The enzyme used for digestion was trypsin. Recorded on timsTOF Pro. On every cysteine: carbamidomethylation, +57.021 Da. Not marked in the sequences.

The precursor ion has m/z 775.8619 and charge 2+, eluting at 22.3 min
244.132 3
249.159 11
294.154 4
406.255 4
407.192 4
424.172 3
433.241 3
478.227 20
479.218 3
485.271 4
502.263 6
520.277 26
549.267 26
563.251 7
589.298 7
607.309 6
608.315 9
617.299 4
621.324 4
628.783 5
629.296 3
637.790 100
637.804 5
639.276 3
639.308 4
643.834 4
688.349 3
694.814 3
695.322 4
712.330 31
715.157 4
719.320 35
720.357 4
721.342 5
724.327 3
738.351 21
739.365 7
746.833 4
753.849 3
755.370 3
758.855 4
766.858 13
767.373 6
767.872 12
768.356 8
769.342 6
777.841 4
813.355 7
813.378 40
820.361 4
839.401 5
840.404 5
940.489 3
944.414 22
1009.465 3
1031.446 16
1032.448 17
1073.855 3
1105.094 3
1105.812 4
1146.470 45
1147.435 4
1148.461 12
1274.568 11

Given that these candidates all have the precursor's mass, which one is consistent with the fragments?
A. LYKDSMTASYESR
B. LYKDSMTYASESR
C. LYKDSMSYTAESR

Result: B, LYKDSMTYASESR.

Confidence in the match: 99%
Marked peaks:
249.159: a2
407.192: y7(2+)
478.227: y4
502.263: b4-H2O
520.277: b4
549.267: y5
589.298: b5-H2O
607.309: b5
628.783: y11-H2O(2+)
637.790: y11(2+)
712.330: y6
719.320: y12(2+)
738.351: b6
766.858: precursor-H2O(2+)
813.378: y7
839.401: b7
840.404: b7 M+1
944.414: y8
1031.446: y9
1032.448: y9 M+1
1146.470: y10
1274.568: y11